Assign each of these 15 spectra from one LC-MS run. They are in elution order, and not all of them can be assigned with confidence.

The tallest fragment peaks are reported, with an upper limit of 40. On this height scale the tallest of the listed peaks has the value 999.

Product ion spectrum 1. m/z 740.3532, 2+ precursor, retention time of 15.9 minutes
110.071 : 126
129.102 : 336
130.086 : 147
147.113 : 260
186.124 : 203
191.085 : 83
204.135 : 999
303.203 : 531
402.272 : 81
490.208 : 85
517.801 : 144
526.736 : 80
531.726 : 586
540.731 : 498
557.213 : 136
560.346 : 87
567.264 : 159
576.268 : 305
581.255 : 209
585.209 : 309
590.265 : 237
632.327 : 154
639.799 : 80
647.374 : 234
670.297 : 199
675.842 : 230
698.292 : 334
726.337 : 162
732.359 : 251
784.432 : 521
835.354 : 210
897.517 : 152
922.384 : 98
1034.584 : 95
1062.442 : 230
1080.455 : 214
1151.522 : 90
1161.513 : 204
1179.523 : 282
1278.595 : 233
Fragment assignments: 147.11: y1; 204.14: y2; 303.20: y3; 402.27: y4; 560.35: y6; 647.37: y7; 784.43: y8; 897.52: y9; 1034.58: y10; 632.33: y13 2+; 129.10: y1-H2O; 130.09: y1-NH3; 186.12: y2-H2O; 110.07: Imm-H
Best hit: M(+15.99)S(-18.01)GGDHIHSGTVVGK, probability 0.85; or M(+15.99)SGGD(-18.01)HIHSGTVVGK, probability 0.05
The doubt is over which residue is modified.

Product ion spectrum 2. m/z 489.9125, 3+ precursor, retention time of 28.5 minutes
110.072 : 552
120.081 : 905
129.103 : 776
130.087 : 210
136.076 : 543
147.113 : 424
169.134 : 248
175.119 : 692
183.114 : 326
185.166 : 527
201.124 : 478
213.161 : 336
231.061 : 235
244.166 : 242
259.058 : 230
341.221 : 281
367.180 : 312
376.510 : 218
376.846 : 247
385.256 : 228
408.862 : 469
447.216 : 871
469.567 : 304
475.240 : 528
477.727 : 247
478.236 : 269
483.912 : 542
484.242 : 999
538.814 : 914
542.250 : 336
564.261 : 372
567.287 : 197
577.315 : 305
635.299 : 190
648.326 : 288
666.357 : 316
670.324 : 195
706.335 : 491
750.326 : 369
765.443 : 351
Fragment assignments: 147.11: y1; 244.17: y2; 341.22: y3; 564.26: b11 2+; 129.10: y1-H2O; 130.09: y1-NH3; 483.91: parent-H2O 3+; 484.24: parent-NH3 3+; 120.08: Imm-F
Best hit: RLTSVFGGAAEPPK with a calcium ion in place of two protons (+37.947 Da); the site is not settled, probability 0.30

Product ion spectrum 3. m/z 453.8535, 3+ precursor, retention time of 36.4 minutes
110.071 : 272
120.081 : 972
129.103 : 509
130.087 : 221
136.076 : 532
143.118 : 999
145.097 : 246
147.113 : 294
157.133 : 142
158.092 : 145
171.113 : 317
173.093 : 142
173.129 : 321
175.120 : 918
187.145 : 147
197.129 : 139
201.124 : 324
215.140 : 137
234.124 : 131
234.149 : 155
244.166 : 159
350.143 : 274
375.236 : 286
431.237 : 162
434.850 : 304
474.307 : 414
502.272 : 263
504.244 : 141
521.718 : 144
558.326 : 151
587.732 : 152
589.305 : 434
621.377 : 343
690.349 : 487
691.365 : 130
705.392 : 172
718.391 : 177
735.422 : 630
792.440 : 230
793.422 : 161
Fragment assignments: 175.12: y1; 504.24: y4; 587.73: y9 2+; 434.85: y11 3+; 521.72: y8-NH3 2+; 158.09: a3; 120.08: Imm-F
Best hit: GGADQFIEEAER and a calcium ion in place of two protons (+37.947 Da), position not fixed by the fragments, probability 0.35

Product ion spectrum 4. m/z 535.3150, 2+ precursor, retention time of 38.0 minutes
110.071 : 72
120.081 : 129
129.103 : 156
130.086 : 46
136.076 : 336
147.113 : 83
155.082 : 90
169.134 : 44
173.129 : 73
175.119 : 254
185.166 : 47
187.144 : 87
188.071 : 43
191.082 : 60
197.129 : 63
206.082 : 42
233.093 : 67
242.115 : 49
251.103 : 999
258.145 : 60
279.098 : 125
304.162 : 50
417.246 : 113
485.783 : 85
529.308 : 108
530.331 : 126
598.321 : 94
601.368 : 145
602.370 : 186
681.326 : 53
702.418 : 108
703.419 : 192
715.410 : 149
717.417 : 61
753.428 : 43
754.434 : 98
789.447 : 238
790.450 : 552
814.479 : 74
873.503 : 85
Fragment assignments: 147.11: y1; 717.42: y6; 873.50: y8; 485.78: y9 2+; 197.13: b2; 129.10: y1-H2O; 130.09: y1-NH3; 169.13: a2
Best hit: VPGVTDIQLK, probability 0.85

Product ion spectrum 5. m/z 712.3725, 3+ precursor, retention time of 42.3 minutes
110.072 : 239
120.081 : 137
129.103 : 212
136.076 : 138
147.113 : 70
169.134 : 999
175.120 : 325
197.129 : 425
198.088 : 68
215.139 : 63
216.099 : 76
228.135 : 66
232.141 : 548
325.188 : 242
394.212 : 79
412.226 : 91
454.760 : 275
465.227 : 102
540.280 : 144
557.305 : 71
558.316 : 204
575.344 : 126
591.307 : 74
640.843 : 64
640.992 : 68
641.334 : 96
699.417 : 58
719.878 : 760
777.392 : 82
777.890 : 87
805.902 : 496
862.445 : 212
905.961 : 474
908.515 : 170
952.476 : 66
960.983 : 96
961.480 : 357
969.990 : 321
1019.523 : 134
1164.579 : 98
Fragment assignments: 175.12: y1; 575.34: y4; 908.52: y7; 454.76: y7 2+; 591.31: y10 2+; 640.84: y11 2+; 719.88: y13 2+; 777.39: y14 2+; 805.90: y15 2+; 862.45: y16 2+; 905.96: y17 2+; 969.99: y18 2+; 1019.52: y19 2+; 197.13: b2; 325.19: b3; 558.32: y4-NH3; 1164.58: y10-NH3; 960.98: y18-H2O 2+; 961.48: y18-NH3 2+; 394.21: b4-H2O; 169.13: a2; 198.09: internal QS-H2O; 216.10: internal QS; 228.14: internal VQ; 120.08: Imm-F; 136.08: Imm-Y; 777.89: y14 2+ isotope
Best hit: PVQSLGDGTVGTDYAVPFRR, probability 0.90

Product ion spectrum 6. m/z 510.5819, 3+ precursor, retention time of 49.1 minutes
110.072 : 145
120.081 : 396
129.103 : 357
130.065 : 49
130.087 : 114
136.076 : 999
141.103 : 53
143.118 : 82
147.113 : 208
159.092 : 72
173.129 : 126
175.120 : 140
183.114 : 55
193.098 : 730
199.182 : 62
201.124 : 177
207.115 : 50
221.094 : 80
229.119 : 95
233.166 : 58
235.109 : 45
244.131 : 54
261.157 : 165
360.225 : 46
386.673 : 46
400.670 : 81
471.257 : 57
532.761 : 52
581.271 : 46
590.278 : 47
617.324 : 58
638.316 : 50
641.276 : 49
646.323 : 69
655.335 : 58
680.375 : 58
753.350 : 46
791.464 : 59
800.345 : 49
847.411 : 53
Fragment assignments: 147.11: y1; 261.16: y2; 360.23: y3; 617.32: y5; 655.34: y11 2+; 221.09: b2; 800.35: b7; 129.10: y1-H2O; 130.09: y1-NH3; 244.13: y2-NH3; 471.26: y4-NH3; 532.76: y9-NH3 2+; 590.28: y10-NH3 2+; 646.32: y11-H2O 2+; 193.10: a2; 173.13: internal SL-CO; 183.11: internal SL-H2O; 201.12: internal SL; 229.12: internal LD; 136.08: Imm-Y
Best hit: GYLDSLEIEQVNK and a sodium ion in place of a proton (+21.982 Da), position not fixed by the fragments, probability 0.90

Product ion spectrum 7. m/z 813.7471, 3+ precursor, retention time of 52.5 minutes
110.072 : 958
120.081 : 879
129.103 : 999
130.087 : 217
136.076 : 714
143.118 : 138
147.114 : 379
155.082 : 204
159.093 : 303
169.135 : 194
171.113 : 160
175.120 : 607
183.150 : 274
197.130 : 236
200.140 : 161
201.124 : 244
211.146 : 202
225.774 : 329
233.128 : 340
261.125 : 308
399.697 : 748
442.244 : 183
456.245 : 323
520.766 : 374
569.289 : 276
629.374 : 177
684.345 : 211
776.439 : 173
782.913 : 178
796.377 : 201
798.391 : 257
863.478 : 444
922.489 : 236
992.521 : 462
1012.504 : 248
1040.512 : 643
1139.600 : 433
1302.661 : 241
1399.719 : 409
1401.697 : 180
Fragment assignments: 175.12: y1; 629.37: y5; 776.44: y6; 863.48: y7; 992.52: y8; 1139.60: y9; 1302.66: y10; 1399.72: y11; 684.35: b6; 798.39: b7; 399.70: b7 2+; 456.25: b8 2+; 1040.51: b9; 520.77: b9 2+; 569.29: b10 2+; 233.13: internal PY-CO; 261.13: internal PY; 110.07: Imm-H; 120.08: Imm-F; 136.08: Imm-Y
Best hit: TSTRTHNLEPYFESFINNLR, probability 0.90

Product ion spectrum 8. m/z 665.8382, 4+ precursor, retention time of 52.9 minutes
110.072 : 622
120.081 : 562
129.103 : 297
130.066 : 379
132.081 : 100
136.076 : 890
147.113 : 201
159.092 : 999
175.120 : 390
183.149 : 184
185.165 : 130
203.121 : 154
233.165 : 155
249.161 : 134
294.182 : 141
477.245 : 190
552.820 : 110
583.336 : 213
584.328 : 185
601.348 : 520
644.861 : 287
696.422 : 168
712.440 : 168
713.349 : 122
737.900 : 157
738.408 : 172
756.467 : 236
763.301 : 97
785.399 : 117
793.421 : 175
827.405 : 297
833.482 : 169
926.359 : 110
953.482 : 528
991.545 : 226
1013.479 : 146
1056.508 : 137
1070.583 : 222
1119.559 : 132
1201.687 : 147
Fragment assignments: 175.12: y1; 583.34: y5; 696.42: y6; 833.48: y7; 991.55: y9; 552.82: y10 2+; 1201.69: y11; 601.35: y11 2+; 644.86: y12 2+; 737.90: y13 2+; 793.42: y14-NH3 2+; 763.30: b6-H2O; 926.36: b7-H2O; 110.07: Imm-H; 136.08: Imm-Y; 159.09: Imm-W; 738.41: y13 2+ isotope
Best hit: QYWTDSYIQWSPLGTHLATVHR isolated at M+1, probability 0.90

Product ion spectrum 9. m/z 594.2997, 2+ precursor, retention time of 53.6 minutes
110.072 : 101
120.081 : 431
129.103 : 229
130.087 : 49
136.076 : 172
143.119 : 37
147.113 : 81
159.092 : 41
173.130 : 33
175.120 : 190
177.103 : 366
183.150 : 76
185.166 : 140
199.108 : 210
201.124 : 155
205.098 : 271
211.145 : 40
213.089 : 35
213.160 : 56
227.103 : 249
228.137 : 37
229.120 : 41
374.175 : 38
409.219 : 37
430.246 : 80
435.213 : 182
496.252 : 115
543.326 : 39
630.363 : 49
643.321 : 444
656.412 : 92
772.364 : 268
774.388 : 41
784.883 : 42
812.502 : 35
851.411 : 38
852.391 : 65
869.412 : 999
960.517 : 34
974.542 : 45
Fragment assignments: 175.12: y1; 409.22: y3; 496.25: y4; 643.32: y5; 772.36: y6; 869.41: y7; 435.21: y7 2+; 205.10: b2; 851.41: y7-H2O; 852.39: y7-NH3; 177.10: a2; 183.15: internal IP-CO; 199.11: internal PE-CO; 211.15: internal IP; 227.10: internal PE; 120.08: Imm-F
Best hit: GFIPEFSSFR isolated at M+1, probability 0.99

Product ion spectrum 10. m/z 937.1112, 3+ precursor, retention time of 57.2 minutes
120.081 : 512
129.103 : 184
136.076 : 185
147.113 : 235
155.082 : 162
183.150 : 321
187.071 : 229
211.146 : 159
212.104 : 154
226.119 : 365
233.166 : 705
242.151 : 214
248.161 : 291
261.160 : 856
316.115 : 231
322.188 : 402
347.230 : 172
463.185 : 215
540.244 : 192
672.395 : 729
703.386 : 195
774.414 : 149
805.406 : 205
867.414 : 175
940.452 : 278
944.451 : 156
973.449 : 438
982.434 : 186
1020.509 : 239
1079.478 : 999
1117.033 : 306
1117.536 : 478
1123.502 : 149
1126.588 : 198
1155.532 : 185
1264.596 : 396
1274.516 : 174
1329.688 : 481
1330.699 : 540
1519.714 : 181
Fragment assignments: 322.19: y2; 982.43: y8; 1079.48: y9; 540.24: y9 2+; 1117.03: y19 2+; 187.07: b2; 316.12: b3; 463.19: b4; 1519.71: b13; 940.45: b8-H2O; 120.08: Imm-F; 1117.54: y19 2+ isotope
Best hit: ADEFIPERFDLEGPIPNESNTDFR isolated at M+1, probability 0.90

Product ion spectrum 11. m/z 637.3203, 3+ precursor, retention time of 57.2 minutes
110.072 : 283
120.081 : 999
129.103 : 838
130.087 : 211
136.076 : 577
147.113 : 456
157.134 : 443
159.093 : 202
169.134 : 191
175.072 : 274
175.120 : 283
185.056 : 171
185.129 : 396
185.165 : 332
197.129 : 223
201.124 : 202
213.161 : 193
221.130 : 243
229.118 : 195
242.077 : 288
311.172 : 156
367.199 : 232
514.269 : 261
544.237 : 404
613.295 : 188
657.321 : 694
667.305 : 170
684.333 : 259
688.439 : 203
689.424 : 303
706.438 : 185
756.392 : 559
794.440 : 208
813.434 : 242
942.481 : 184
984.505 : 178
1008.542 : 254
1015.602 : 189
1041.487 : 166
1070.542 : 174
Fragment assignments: 147.11: y1; 544.24: y5; 657.32: y6; 756.39: y7; 984.51: y9; 185.13: b2; 613.30: b6; 684.33: b7; 1041.49: b10; 129.10: y1-H2O; 130.09: y1-NH3; 667.31: b7-NH3; 157.13: a2
Best hit: LADAQNALEDIVLND(-18.01)GEK, probability 0.60; or LADAQNALEDIVLNDGE(-18.01)K, probability 0.25
The doubt is over which residue is modified.

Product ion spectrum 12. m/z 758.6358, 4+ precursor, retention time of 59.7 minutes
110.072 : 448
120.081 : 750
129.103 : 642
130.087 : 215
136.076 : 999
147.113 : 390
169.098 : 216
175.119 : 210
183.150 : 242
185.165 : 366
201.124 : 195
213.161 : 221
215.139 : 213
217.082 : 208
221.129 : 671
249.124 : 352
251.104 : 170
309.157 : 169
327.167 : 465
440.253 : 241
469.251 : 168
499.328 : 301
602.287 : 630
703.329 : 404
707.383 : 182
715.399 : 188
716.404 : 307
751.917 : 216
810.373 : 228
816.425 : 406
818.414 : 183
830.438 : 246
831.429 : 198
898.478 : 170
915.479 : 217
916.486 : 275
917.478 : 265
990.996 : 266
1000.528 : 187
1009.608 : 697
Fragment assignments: 147.11: y1; 499.33: y5; 1009.61: y10; 716.40: y14 2+; 751.92: y15 2+; 991.00: y19 2+; 249.12: b2; 129.10: y1-H2O; 130.09: y1-NH3; 201.12: y2-NH3; 707.38: y14-H2O 2+; 221.13: a2; 169.10: internal PA; 185.17: internal LV-CO; 213.16: internal LV; 215.14: internal LT; 440.25: internal DVKP; 110.07: Imm-H; 120.08: Imm-F; 136.08: Imm-Y
Best hit: TFLTMDELVADYEAGDLHPADVKPALAK isolated at M+1, probability 0.90

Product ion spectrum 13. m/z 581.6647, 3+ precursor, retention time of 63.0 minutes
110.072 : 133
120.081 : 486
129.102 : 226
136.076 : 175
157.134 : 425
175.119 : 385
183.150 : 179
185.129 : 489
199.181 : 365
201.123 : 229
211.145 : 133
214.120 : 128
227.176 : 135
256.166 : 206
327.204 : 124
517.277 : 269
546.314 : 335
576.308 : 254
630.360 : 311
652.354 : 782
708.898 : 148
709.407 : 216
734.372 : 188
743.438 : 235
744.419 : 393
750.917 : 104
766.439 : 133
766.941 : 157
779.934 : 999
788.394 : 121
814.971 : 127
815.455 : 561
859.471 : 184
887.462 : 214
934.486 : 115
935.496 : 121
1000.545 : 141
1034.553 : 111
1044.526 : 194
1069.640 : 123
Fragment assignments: 175.12: y1; 517.28: y4; 630.36: y5; 743.44: y6; 1069.64: y10; 652.35: y12 2+; 708.90: y13 2+; 744.42: y14 2+; 779.93: y15 2+; 815.46: y16 2+; 185.13: b2; 256.17: b3; 327.20: b4; 788.39: b9; 887.46: b10; 1000.55: b11; 157.13: a2; 859.47: a10; 183.15: internal LP-CO; 199.18: internal LL-CO; 211.15: internal LP; 214.12: internal NV; 227.18: internal LL
Best hit: LAAALPDGGVLLLENVR + a sodium ion in place of a proton (+21.982 Da) (site open), probability 0.90

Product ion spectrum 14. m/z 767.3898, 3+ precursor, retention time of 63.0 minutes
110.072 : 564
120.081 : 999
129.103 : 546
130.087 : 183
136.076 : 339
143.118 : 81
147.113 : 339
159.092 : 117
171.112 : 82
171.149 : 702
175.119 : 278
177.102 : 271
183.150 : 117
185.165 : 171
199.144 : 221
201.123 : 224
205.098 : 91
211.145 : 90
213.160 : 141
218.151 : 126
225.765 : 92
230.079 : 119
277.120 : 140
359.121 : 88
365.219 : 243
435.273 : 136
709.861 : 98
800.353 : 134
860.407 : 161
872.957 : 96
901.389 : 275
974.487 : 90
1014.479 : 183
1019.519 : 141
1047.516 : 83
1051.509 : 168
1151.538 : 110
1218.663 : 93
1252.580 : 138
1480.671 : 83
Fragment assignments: 147.11: y1; 218.15: y2; 365.22: y3; 1051.51: y19 2+; 199.14: b2; 129.10: y1-H2O; 130.09: y1-NH3; 201.12: y2-NH3; 171.15: a2; 359.12: internal NDE; 120.08: Imm-F
Best hit: VVNDELVQLM(+15.99)GGEVSDLVFAK with a sodium ion in place of a proton (+21.982 Da) (unlocalised), probability 0.40

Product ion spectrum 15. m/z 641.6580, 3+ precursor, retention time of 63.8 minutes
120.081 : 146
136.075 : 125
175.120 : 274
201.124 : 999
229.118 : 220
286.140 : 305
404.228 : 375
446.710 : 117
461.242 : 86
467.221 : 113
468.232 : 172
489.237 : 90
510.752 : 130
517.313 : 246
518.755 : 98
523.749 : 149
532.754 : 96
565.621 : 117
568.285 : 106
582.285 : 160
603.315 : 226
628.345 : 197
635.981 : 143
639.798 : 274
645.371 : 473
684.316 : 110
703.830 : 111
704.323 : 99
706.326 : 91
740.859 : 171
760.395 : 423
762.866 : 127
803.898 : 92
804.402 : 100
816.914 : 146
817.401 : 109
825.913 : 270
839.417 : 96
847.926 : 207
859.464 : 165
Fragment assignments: 175.12: y1; 404.23: y4; 517.31: y5; 645.37: y6; 760.40: y7; 859.46: y8; 706.33: y13 2+; 762.87: y14 2+; 847.93: y16 2+; 565.62: y16 3+; 603.32: y17 3+; 229.12: b2; 286.14: b3; 628.35: y6-NH3; 839.42: y16-NH3 2+; 201.12: a2; 635.98: parent-NH3 3+
Best hit: DLGLLVENATVDQLGTAR, carrying a potassium ion in place of a proton (+37.956 Da) at an undetermined site, probability 0.90

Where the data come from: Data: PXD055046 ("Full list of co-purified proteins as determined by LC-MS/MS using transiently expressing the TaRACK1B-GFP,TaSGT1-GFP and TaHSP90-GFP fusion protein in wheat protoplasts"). organism=Triticum aestivum. Experimental condition: material: protoplasts; genotype: transient expression of TaSGT1-GFP; treatment: bait TaSGT1-GFP; time: 16 h after transfection; extract: immunoprecipitation eluate. Digest: trypsin. Spectra were acquired by HCD fragmentation.